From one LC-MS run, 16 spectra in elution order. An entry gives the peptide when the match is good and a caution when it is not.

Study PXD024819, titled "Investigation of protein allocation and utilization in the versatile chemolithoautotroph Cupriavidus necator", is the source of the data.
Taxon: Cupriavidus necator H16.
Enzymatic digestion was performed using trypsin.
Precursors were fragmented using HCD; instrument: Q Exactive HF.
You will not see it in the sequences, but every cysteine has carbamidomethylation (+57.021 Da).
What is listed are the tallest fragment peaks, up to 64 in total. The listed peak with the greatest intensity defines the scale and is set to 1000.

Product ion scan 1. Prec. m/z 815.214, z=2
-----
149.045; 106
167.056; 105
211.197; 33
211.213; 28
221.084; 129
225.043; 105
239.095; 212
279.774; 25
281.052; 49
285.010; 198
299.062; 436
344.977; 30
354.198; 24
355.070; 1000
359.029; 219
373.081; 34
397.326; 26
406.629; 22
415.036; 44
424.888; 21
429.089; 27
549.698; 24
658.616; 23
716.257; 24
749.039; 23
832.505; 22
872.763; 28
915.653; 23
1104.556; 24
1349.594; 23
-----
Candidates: not identified

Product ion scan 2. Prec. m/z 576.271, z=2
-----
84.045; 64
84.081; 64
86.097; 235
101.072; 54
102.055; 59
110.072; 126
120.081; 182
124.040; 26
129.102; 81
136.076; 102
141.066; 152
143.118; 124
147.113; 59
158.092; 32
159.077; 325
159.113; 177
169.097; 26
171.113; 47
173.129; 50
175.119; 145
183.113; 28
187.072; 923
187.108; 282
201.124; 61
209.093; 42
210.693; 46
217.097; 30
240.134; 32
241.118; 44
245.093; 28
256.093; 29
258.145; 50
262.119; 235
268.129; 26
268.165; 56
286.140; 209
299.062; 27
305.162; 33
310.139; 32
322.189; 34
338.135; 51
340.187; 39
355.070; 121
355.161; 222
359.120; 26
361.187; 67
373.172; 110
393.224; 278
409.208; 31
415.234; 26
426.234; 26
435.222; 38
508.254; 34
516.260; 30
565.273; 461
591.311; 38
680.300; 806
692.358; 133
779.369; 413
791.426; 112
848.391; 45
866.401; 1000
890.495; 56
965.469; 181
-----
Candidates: no peptide assigned

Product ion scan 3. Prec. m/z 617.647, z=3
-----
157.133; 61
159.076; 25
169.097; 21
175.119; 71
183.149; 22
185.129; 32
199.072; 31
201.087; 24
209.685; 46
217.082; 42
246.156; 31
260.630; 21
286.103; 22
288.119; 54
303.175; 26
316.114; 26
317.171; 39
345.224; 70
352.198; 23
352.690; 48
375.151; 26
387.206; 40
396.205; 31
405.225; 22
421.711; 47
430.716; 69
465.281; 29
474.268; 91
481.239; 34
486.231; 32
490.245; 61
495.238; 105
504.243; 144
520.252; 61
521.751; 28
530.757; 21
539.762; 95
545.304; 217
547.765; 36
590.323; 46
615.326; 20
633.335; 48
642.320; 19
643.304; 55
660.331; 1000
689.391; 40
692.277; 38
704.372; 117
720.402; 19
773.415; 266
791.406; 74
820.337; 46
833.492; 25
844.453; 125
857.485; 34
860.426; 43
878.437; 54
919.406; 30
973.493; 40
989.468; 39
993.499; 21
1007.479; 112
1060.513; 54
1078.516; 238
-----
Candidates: not identified

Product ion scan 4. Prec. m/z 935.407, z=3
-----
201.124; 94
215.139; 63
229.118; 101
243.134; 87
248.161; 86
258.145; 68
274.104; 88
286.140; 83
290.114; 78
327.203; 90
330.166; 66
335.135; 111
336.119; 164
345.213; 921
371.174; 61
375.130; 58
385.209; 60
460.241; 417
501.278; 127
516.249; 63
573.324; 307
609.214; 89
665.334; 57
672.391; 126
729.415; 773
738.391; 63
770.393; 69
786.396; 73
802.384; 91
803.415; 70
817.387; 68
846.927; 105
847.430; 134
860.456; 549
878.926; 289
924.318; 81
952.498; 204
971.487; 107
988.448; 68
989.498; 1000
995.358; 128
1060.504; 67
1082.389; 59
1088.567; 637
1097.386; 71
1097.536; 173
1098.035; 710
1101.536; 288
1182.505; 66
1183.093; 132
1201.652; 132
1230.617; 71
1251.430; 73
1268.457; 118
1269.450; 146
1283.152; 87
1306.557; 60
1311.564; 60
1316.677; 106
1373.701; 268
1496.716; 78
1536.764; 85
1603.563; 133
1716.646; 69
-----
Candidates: no confident match

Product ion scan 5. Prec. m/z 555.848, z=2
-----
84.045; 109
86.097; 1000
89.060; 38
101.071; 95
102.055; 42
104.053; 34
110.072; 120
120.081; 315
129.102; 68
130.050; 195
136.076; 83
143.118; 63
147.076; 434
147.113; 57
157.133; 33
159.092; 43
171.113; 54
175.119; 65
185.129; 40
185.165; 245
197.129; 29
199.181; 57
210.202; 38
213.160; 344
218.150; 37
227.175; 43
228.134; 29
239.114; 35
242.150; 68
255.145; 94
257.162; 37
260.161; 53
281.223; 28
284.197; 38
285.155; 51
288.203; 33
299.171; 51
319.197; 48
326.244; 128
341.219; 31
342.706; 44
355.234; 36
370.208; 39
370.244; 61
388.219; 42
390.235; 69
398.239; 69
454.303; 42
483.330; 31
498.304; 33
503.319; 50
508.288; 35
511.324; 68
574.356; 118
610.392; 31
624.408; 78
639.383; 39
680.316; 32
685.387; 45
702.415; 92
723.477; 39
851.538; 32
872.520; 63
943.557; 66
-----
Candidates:
1) LLGANLITPAK, 0.50
Annotated peaks:
ion	m/z
imm L/I	86.097
y1-H2O	129.102
y1	147.113
a2	199.181
y2	218.150
b2	227.175
internal-LGA	242.150
b3	284.197
internal-ANL	299.171
internal-NLI	341.219
b4	355.234
y4-H2O	398.239
y5-H2O	511.324
y6-H2O	624.408

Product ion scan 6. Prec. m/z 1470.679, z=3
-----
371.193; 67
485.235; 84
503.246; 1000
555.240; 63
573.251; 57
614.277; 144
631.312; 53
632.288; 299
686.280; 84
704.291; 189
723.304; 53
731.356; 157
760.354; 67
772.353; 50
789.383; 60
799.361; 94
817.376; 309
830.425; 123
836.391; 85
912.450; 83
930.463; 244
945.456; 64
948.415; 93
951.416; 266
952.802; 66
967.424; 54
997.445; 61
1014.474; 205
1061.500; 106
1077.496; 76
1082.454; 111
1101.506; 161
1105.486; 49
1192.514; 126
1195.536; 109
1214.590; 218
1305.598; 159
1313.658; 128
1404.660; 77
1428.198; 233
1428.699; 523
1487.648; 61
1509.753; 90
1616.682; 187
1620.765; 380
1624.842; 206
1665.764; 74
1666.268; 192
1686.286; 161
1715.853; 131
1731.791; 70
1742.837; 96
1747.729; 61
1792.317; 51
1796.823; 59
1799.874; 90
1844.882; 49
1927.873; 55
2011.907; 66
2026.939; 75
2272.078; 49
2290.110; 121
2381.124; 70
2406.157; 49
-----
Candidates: unidentified

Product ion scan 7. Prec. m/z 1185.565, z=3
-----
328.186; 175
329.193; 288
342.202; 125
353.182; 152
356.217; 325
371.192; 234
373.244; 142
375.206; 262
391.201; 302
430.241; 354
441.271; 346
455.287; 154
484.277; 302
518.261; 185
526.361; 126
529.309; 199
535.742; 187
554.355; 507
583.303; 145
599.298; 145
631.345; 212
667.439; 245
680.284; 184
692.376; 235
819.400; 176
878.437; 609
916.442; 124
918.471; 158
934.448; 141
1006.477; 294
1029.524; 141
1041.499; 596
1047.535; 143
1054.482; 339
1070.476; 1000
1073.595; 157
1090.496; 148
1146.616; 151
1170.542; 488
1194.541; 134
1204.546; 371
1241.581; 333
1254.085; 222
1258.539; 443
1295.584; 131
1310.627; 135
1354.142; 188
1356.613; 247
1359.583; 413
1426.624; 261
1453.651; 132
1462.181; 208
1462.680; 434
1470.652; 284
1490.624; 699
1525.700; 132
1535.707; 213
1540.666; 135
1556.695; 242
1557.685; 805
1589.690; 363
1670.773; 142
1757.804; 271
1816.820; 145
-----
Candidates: no confident match
Part of the spectrum fits: IELQFSESLVTQFSGANLVMTGMPGM(ox)ADHAPMK [z=3] - b3 356.217, y3 375.206, b4 484.277, y5 583.303, b5 631.345, b8 934.448, b9 1047.535, y10 1070.476, y12 1258.539, y13 1359.583, y14 1490.624, y15 1589.690, y17 1816.820

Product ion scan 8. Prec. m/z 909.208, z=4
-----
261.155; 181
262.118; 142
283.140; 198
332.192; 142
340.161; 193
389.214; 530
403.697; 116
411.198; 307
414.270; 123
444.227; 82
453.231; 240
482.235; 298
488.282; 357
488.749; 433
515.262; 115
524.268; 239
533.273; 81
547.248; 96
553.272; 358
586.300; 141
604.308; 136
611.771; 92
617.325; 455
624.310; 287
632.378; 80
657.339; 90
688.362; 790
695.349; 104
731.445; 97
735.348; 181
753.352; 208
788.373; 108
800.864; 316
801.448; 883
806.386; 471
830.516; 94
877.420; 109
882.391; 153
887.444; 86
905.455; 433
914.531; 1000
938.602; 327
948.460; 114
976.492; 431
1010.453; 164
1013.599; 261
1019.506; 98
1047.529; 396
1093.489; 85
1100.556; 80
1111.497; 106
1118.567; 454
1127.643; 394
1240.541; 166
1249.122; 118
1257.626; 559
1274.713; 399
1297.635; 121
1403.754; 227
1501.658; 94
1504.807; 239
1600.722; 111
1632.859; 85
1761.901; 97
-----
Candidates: no peptide assigned
Part of the spectrum fits: FGVSAAAMAVAAAPGAGGAAAAEEQTEFNVILAEVGANK [z=4] - y2 261.155, y3 332.192, y4 389.214, y5 488.282, b6 533.273, b7 604.308, y6 617.325, y7 688.362, b8 735.348, y8 801.448, b9 806.386, b10 905.455, y9 914.531, b11 976.492, y10 1013.599, b12 1047.529, b13 1118.567, y11 1127.643, y12 1274.713, y13 1403.754, y14 1504.807, y15 1632.859, y16 1761.901

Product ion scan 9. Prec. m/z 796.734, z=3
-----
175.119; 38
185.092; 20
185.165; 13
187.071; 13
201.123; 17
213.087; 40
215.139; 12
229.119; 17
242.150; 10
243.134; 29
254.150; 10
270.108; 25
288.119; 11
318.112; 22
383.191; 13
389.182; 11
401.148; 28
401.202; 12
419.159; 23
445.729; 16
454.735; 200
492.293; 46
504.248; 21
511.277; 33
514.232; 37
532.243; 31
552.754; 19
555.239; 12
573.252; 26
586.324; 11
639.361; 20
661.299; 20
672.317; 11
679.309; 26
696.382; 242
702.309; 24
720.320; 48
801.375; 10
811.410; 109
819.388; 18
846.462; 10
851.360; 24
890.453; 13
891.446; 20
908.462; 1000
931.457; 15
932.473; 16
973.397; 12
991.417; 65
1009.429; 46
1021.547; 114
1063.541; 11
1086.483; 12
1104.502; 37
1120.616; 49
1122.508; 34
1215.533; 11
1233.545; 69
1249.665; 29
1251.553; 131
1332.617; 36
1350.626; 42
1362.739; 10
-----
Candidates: none found

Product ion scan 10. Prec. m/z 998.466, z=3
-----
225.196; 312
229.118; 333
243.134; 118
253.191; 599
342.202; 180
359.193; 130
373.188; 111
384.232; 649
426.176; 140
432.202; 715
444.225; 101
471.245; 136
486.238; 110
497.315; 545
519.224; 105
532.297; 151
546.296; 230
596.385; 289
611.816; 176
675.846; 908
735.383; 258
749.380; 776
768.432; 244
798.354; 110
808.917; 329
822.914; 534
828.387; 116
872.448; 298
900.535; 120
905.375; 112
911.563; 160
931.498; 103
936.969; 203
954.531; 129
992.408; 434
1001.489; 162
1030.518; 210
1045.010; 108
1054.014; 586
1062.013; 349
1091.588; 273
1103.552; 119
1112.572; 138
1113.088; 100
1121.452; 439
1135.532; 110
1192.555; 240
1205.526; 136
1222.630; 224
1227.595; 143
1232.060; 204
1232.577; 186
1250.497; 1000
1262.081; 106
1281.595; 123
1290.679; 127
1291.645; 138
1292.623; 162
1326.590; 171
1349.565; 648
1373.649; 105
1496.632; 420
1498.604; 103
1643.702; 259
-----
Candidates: no confident match

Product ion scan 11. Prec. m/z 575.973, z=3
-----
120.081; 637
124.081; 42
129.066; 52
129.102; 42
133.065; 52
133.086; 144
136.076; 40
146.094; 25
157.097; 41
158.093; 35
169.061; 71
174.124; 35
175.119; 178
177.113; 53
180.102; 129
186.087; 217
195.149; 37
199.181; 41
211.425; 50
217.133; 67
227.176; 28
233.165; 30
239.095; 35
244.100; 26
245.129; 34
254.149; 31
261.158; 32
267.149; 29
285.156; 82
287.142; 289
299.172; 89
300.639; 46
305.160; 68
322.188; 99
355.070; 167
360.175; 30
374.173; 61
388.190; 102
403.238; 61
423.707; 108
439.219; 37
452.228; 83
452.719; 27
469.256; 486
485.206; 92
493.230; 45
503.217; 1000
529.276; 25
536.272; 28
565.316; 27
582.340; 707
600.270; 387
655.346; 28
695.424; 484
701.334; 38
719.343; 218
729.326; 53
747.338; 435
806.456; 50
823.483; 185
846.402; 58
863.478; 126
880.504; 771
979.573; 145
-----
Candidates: no reliable match

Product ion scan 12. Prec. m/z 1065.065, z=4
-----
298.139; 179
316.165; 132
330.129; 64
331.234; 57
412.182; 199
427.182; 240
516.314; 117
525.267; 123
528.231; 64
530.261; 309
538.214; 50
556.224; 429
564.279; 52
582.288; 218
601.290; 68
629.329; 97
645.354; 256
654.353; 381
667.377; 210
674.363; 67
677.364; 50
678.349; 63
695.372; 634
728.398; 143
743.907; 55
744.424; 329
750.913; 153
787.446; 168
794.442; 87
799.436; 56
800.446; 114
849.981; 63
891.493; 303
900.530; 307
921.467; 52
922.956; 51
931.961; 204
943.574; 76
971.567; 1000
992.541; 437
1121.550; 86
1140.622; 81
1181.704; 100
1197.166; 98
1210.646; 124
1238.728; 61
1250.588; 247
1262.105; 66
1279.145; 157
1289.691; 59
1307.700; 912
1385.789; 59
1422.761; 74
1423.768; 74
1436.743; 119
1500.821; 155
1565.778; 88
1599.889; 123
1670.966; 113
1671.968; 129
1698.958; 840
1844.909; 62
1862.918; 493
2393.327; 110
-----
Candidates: no confident match

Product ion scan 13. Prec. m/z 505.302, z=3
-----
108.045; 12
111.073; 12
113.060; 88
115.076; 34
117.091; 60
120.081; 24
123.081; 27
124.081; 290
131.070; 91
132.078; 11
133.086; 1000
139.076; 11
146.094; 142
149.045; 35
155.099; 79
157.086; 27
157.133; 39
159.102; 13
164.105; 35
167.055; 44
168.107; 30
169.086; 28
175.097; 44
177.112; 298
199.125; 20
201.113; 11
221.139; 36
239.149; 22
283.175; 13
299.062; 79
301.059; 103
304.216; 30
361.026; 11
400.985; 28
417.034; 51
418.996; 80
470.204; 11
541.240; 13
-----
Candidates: no reliable match

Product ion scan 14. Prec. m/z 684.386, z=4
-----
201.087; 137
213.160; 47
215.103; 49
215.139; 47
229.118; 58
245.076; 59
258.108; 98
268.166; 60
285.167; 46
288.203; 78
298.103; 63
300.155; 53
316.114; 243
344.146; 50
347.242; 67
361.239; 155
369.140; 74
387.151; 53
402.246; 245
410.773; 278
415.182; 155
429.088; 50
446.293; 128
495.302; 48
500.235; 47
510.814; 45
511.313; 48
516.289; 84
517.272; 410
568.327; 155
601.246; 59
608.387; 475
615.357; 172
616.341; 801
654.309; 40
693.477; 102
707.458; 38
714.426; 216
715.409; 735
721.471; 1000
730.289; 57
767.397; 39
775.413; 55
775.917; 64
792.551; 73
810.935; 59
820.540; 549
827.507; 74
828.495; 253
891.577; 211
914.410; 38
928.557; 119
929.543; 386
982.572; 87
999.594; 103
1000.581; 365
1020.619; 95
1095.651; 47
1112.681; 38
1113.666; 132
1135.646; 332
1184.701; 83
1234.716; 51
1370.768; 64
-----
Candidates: none found

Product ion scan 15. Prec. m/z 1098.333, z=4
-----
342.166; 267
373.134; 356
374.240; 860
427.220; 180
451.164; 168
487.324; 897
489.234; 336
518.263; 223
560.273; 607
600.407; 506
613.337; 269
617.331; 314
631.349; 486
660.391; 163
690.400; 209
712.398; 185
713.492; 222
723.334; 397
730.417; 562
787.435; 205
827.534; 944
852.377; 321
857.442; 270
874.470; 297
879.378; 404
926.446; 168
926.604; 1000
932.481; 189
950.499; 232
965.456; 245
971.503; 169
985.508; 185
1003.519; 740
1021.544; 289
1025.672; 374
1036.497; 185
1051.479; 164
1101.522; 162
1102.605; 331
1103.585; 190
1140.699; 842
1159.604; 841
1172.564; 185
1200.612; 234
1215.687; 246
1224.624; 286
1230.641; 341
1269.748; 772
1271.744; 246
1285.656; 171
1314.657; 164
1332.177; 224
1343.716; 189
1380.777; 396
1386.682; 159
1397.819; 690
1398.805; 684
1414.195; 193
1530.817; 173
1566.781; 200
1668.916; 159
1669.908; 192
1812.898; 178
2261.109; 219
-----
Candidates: no peptide assigned

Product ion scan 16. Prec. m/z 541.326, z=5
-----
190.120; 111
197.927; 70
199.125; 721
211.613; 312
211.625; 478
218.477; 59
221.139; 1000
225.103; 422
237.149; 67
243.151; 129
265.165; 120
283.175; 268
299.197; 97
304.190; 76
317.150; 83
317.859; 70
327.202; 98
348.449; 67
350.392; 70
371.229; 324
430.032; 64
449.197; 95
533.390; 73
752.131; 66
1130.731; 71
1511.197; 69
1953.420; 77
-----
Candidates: no reliable match